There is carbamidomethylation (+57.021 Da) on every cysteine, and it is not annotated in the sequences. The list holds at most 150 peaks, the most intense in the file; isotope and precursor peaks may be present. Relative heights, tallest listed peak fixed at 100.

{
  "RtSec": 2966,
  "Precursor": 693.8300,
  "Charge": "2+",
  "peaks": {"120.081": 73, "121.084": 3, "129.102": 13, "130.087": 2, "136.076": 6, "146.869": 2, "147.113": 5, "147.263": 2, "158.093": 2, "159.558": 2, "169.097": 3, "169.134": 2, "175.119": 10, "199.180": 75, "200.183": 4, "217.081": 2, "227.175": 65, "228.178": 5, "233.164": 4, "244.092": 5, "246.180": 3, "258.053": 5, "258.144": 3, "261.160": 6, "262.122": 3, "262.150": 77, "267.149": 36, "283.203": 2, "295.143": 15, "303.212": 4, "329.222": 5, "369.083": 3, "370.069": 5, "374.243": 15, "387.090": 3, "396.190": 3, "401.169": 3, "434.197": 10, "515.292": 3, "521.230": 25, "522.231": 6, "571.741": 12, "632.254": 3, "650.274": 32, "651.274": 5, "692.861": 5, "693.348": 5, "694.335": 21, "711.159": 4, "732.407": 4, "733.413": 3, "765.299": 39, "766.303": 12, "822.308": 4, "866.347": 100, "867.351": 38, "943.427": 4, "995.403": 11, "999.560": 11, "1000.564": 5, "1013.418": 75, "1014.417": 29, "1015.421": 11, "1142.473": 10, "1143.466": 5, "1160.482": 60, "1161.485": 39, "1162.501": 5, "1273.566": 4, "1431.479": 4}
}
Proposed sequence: LLFFTDESGDSR
How sure: confident, 99%
Formula: C61H91N15O22 | Monoisotopic mass: 1385.6463 Da | Bond coverage: 10 of 11 | Source protein: Complement C1r subcomponent (C1R, P00736) | Residues: 285-296 | Protein's organism: Homo sapiens | Precursor neutral mass: 1385.645 Da
Matched peaks: 120.081 imm(F), 121.084 imm(F) 13C, 158.093 y(1)-NH3, 175.119 y(1), 199.180 a(2), 200.183 a(2) 13C, 217.081 int TD, 227.175 b(2), 228.178 b(2) 13C, 233.164 int LF-CO, 261.160 int LF, 262.150 y(2), 267.149 int FF-CO, 295.143 int FF, 374.243 b(3), 396.190 int FFT, 434.197 y(4), 521.230 y(5), 522.231 y(5) 13C, 571.741 y(10)-H2O++, 650.274 y(6), 651.274 y(6) 13C, 765.299 y(7), 766.303 y(7) 13C, 866.347 y(8), 867.351 y(8) 13C, 995.403 y(9)-H2O, 1013.418 y(9), 1014.417 y(9) 13C, 1015.421 y(9) 13C2, 1142.473 y(10)-H2O, 1143.466 y(10)-H2O 13C, 1160.482 y(10), 1161.485 y(10) 13C, 1273.566 y(11)

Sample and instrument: The material is from Homo sapiens. The experiment used HCD for fragmentation.